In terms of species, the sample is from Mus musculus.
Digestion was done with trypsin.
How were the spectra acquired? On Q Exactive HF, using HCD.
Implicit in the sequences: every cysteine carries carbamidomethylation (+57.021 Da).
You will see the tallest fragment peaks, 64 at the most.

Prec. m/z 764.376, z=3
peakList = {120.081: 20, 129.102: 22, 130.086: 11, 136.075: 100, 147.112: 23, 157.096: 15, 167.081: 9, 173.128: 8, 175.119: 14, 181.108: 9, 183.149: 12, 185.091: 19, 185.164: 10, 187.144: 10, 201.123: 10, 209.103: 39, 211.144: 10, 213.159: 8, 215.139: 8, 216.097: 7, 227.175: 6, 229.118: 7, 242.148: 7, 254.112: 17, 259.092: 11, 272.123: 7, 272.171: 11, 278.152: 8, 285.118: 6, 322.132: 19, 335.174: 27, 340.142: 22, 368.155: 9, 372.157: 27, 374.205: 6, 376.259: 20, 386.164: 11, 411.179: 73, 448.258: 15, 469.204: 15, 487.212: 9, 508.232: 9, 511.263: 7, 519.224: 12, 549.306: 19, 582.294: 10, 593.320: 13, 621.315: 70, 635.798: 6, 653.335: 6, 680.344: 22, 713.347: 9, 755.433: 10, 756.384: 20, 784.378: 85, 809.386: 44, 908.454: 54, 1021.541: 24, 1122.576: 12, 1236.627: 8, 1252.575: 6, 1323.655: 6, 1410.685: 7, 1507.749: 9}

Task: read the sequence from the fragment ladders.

The precursor ion at m/z 764.376 carries charge 3+, so its neutral mass is 2290.106 Da.

y series | from C-terminus | start H2O + H+ (19.018):
y1 147.112: +128.094 = K
y2 278.152: +131.040 = M
y3 335.174: +57.022 = G
y4 448.258: +113.084 = L/I
y5 549.306: +101.048 = T
y6 680.344: +131.038 = M
y7 809.386: +129.042 = E
y8 908.454: +99.068 = V
y9 1021.541: +113.087 = L/I
y10 1122.576: +101.035 = T
y11 1236.627: +114.051 = N
y12 1323.655: +87.028 = S
y13 1410.685: +87.030 = S
y14 1507.749: +97.064 = P
Subtracting the last y ion from MH+: 783.36 = a gap of unknown composition

For the b series, read from the N-terminus and start from a proton (1.007):
b2 209.103: +208.096 = a gap, perhaps A + H
b3 340.142: +131.039 = M
b4 411.179: +71.037 = A
b5 508.232: +97.053 = P
b6 621.315: +113.083 = L/I
b7 784.378: +163.063 = Y

Result: {208.096}MAPLYPSSNTLVEMTLGMK, incomplete where a mass is shown. Any L could be I.

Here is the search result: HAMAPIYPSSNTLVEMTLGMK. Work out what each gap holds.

HA accounts for the 208.096 gap (calc. 208.096).
Calculated mass 2290.116 Da; observed 2290.106 Da.

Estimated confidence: near certain
Assigned peaks: 129.102 -> y(1)-18; 130.086 -> y(1)-17; 136.075 -> Y immonium; 147.112 -> y(1); 157.096 -> PS-28 internal; 167.081 -> PS-18 internal; 181.108 -> a(2); 183.149 -> PI-28 internal; 185.091 -> PS internal; 185.164 -> LV-28 internal; 187.144 -> TL-28 internal; 201.123 -> VE-28 internal; 209.103 -> b(2); 211.144 -> PI internal; 213.159 -> LV internal; 215.139 -> TL internal; 216.097 -> NT internal; 229.118 -> VE internal; 254.112 -> PSS-18 internal; 272.123 -> PSS internal; 278.152 -> y(2); 322.132 -> b(3)-18; 335.174 -> y(3); 340.142 -> b(3); 374.205 -> PIY internal; 386.164 -> PSSN internal; 411.179 -> b(4); 448.258 -> y(4); 487.212 -> PSSNT internal; 508.232 -> b(5); 549.306 -> y(5); 593.320 -> a(6); 621.315 -> b(6); 635.798 -> b(12)^2+; 680.344 -> y(6); 756.384 -> a(7); 784.378 -> b(7); 809.386 -> y(7); 908.454 -> y(8); 1021.541 -> y(9); 1122.576 -> y(10); 1236.627 -> y(11); 1252.575 -> b(12)-18; 1323.655 -> y(12); 1410.685 -> y(13); 1507.749 -> y(14)